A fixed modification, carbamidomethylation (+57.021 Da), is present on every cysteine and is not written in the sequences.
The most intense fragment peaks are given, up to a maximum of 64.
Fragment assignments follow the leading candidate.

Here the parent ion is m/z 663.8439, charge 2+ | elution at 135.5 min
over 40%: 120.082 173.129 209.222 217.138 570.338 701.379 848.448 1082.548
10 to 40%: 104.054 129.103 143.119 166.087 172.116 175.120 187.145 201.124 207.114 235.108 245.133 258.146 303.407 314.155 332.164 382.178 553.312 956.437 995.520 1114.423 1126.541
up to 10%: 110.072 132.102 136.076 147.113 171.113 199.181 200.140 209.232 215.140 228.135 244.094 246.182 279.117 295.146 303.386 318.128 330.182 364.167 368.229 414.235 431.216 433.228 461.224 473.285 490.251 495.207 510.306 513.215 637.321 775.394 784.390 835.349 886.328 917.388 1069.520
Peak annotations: y1 +R at 175.120; y5 at 473.285; y6 +P at 570.338; y7 +M at 701.379; y8 +F at 848.448; y9 +F at 995.520; y10 +S at 1082.548; b2 +ML at 245.133; b3 +S at 332.164; y6-NH3 at 553.312; b3-H2O at 314.155; b4-H2O at 461.224; a2 at 217.138; internal LS-CO at 173.129; internal LS at 201.124; internal SF-CO at 207.114; internal SF at 235.108; internal FM at 279.117; internal FF at 295.146; internal SFF-H2O at 364.167; internal SFF at 382.178; internal SFFM at 513.215; M immonium at 104.054; F immonium at 120.082
Peptide candidates:
- MLSFFMPGGALR (99%)
Elemental formula: C61H95N15O14S2 | Calculated mass: 1325.6624 Da | Matched intensity: 62% | Backbone bonds with an ion: 7 of 11 | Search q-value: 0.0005 | Protein match: Probable cytochrome P450 12b2, mitochondrial (Cyp12b2, Q9V8M2) | Species: Drosophila melanogaster | Measured neutral mass: 1325.673 Da | Order not fixed by the main ion series: M1-L2, G8-L11

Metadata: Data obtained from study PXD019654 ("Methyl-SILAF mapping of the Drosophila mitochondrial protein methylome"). The sample material stems from Drosophila melanogaster. Proteins were digested with trypsin. Peptides were fragmented with HCD.